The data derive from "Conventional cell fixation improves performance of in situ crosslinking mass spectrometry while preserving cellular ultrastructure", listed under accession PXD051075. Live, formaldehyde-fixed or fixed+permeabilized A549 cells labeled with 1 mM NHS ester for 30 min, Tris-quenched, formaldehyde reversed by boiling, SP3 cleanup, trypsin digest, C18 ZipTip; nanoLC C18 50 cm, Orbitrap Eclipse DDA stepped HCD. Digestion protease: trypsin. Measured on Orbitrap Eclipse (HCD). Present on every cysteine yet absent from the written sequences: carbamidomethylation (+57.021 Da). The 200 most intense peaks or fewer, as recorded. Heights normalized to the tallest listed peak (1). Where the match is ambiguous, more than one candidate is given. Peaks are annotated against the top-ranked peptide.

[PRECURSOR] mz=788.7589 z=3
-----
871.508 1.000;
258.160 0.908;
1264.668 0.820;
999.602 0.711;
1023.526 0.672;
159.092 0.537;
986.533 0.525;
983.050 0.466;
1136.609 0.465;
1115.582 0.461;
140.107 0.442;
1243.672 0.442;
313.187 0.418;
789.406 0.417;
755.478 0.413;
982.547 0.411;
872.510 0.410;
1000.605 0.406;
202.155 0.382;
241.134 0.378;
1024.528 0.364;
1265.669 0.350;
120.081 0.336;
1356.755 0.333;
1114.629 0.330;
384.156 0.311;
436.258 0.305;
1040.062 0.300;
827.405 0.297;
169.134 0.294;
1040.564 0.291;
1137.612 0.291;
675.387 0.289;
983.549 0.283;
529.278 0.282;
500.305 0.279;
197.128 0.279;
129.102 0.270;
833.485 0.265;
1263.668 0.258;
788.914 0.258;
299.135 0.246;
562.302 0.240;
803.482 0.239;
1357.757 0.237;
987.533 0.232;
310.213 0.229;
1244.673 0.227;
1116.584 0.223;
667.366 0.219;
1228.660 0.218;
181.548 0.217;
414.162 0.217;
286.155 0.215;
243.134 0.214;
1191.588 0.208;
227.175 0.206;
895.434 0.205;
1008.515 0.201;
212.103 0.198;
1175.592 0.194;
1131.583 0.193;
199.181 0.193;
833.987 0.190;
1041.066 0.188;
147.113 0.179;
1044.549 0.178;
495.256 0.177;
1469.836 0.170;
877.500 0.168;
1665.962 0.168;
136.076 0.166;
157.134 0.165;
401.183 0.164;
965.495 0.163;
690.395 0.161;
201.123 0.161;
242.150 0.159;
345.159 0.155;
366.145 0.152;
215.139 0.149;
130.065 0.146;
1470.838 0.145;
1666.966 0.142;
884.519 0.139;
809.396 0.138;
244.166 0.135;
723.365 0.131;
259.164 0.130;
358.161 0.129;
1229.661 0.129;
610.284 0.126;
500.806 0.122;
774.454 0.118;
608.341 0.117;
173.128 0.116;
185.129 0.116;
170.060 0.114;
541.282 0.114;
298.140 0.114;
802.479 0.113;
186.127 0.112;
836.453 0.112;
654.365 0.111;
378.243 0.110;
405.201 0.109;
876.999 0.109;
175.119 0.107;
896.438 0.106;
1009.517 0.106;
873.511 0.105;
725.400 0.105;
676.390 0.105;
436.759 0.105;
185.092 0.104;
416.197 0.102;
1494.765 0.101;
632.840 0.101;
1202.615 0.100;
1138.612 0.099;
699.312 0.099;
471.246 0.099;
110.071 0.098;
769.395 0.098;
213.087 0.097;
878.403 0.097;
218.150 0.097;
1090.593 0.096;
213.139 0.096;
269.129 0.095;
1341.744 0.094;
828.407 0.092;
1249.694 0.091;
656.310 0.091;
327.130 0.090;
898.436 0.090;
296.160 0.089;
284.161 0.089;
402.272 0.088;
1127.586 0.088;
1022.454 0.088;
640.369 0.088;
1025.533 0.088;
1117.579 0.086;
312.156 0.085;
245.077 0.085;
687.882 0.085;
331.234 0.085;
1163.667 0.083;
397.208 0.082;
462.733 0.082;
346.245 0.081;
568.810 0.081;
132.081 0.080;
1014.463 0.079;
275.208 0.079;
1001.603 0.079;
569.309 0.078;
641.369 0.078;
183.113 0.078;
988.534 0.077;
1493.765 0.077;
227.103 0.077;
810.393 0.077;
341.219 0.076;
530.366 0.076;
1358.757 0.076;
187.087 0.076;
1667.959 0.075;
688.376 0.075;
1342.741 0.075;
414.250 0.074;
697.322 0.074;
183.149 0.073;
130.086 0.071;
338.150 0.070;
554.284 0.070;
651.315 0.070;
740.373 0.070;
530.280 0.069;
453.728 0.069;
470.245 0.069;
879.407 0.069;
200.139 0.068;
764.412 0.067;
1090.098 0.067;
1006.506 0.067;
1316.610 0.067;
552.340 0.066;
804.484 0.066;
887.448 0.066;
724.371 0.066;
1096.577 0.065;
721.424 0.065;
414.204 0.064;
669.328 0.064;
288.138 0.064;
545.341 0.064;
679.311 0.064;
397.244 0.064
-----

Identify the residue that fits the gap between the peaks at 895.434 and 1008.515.
The separation is 113.081, consistent with leucine or isoleucine (L/I) at residue mass 113.084.

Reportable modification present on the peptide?
No reportable modification.

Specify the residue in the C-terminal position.
Residue: lysine (K).

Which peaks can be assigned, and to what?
[(129.102, "y1-H2O"), (130.086, "y1-NH3"), (147.113, "y1"), (159.092, "W immonium"), (258.160, "a2"), (259.164, "a2 13C"), (275.208, "y2"), (284.161, "SPV internal"), (286.155, "b2"), (299.135, "PNS internal"), (310.213, "PVL internal"), (312.156, "VDP internal"), (327.130, "DPN internal"), (345.159, "LCA internal"), (346.245, "y3"), (358.161, "LED internal"), (397.244, "SPVL internal"), (401.183, "b3"), (414.162, "DPNS internal"), (416.197, "CALA internal"), (470.245, "PVLC internal"), (471.246, "LLED internal"), (495.256, "PNSPV internal"), (500.305, "y9++"), (500.806, "y9++ 13C"), (530.366, "y5"), (541.282, "PVLCA internal"), (552.340, "PVLLE internal"), (608.341, "PNSPVL internal"), (654.365, "PVLCAL internal"), (667.366, "PVLLED internal"), (690.395, "y6"), (699.312, "b6"), (803.482, "y7"), (804.484, "y7 13C"), (833.485, "y15++"), (833.987, "y15++ 13C"), (876.999, "y16++"), (877.500, "y16++ 13C"), (878.403, "b8-NH3"), (879.407, "b8-NH3 13C"), (895.434, "b8"), (896.438, "b8 13C"), (982.547, "y18++"), (983.050, "y18++ 13C"), (983.549, "y18++ 13C2"), (999.602, "y9"), (1000.605, "y9 13C"), (1001.603, "y9 13C2"), (1008.515, "b9"), (1009.517, "b9 13C"), (1040.062, "y19++"), (1040.564, "y19++ 13C"), (1041.066, "y19++ 13C2"), (1114.629, "y10"), (1243.672, "y11"), (1244.673, "y11 13C"), (1356.755, "y12"), (1357.757, "y12 13C"), (1358.757, "y12 13C2"), (1469.836, "y13"), (1470.838, "y13 13C"), (1665.962, "y15"), (1666.966, "y15 13C"), (1667.959, "y15 13C2")]

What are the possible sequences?
WVDPNSPVLLEDPVLCALAKK (prob. 0.98)
Apparently also in the isolation window: LQLEYCSLSAASCEPLASVLR [z=3] - y1 175.119, b2 242.150, y5 545.341, y7 755.478, y8 884.519, y9 1044.549, y10 1131.583, y11 1202.615